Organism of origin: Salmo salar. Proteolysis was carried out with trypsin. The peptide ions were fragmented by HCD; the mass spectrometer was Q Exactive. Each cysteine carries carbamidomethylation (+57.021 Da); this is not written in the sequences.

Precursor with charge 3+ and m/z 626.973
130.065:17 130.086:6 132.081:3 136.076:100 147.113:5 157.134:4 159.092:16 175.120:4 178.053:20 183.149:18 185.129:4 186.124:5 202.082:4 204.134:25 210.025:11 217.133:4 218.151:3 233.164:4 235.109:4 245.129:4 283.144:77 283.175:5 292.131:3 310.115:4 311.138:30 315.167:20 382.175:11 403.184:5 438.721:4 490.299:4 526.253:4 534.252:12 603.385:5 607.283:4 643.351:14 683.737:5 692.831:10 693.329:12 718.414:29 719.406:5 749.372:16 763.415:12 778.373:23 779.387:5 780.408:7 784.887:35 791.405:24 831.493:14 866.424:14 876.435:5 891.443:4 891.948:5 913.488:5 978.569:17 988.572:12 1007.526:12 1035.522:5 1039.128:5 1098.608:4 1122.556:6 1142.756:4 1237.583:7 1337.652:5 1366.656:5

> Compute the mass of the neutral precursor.
M = (m/z − 1.00728) × 3 = 1877.897 Da.

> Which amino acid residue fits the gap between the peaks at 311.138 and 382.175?
A residue mass of 71.037, that of alanine (A), matches the observed gap of 71.037.

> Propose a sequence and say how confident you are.
FYALSSRFEPFSNEGK, 0.99

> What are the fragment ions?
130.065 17 ?
130.086 6 y1-NH3
132.081 3 ?
136.076 100 imm. Y
147.113 5 y1
157.134 4 int(AL-CO)
159.092 16 ?
175.120 4 ?
178.053 20 ?
183.149 18 ?
185.129 4 int(AL)
186.124 5 y2-H2O
202.082 4 int(SN)
204.134 25 y2
210.025 11 ?
217.133 4 int(PF-CO)
218.151 3 ?
233.164 4 ?
235.109 4 int(YA)
245.129 4 int(PF)
283.144 77 a2
283.175 5 ?
292.131 3 ?
310.115 4 ?
311.138 30 b2
315.167 20 y3-H2O
382.175 11 b3
403.184 5 ?
438.721 4 ?
490.299 4 ?
526.253 4 ?
534.252 12 y5
603.385 5 ?
607.283 4 ?
643.351 14 ?
683.737 5 ?
692.831 10 y12^2
693.329 12 y12^2 13C
718.414 29 ?
719.406 5 ?
749.372 16 y13^2
763.415 12 ?
778.373 23 y7
779.387 5 ?
780.408 7 ?
784.887 35 y14^2
791.405 24 ?
831.493 14 ?
866.424 14 y15^2
876.435 5 ?
891.443 4 ?
891.948 5 ?
913.488 5 ?
978.569 17 ?
988.572 12 ?
1007.526 12 ?
1035.522 5 ?
1039.128 5 ?
1098.608 4 ?
1122.556 6 ?
1142.756 4 ?
1237.583 7 ?
1337.652 5 ?
1366.656 5 ?

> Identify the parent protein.
Calreticulin (LOC106613685, A0A1S3T539), residues 106 to 121; the same sequence is also encoded elsewhere (other genes: 1).

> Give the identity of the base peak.
The peak at m/z 136.076 is imm. Y: the immonium ion of tyrosine.